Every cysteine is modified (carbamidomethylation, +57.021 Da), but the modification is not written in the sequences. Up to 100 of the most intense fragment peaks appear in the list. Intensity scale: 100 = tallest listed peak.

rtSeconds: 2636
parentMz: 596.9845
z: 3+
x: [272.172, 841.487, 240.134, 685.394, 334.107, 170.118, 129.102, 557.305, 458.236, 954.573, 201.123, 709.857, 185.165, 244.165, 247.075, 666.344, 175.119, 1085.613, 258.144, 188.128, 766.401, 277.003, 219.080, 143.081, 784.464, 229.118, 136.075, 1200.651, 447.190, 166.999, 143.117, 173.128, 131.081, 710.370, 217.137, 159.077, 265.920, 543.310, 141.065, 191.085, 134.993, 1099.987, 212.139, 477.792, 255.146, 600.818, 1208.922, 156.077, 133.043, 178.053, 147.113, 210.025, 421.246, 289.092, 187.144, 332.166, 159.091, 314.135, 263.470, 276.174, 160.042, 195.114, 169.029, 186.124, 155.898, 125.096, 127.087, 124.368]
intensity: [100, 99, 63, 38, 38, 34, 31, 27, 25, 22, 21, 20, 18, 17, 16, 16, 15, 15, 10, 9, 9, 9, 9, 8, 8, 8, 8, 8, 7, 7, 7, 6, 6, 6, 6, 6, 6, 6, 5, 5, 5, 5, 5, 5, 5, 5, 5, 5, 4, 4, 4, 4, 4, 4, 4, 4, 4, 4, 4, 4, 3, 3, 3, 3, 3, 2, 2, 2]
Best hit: GTVLSMDMLGVKVGEPR
Confidence in the match: 0.99
Mods: none; Theoretical neutral mass: 1787.9274 Da; Error: +2.4 ppm; Intensity explained: 69%; Bond coverage: 13 of 16; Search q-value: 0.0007; Precursor neutral mass: 1787.932 Da; Stretches of unproven order: G1-T2, S5-M6, G14-E15
Fragment matches: a2 (131.08) | b2-H2O (141.07) | b2 (159.08) | internal TV-CO (173.13) | y1 (175.12) | internal SM-CO (191.09) | internal TV (201.12) | internal SM (219.08) | b3-H2O (240.13) | internal MD (247.08) | y2-NH3 (255.15) | b3 (258.14) | y2 (272.17) | internal LSM (332.17) | internal SMD (334.11) | y8++ (421.25) | internal LSMD (447.19) | y4 (458.24) | y9++ (477.79) | y10++ (543.31) | y5 (557.31) | y11++ (600.82) | y6 (685.39) | y13++ (709.86) | y14++ (766.40) | y7 (784.46) | y8 (841.49) | y9 (954.57) | y10 (1085.61) | y11 (1200.65)

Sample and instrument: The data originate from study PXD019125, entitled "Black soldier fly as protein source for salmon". The sample was sourced from Salmo salar. The sample: material: skin mucus; time: 7 weeks of feeding. Enzymatic digestion was performed using trypsin. Precursors were fragmented using HCD; instrument: Q Exactive.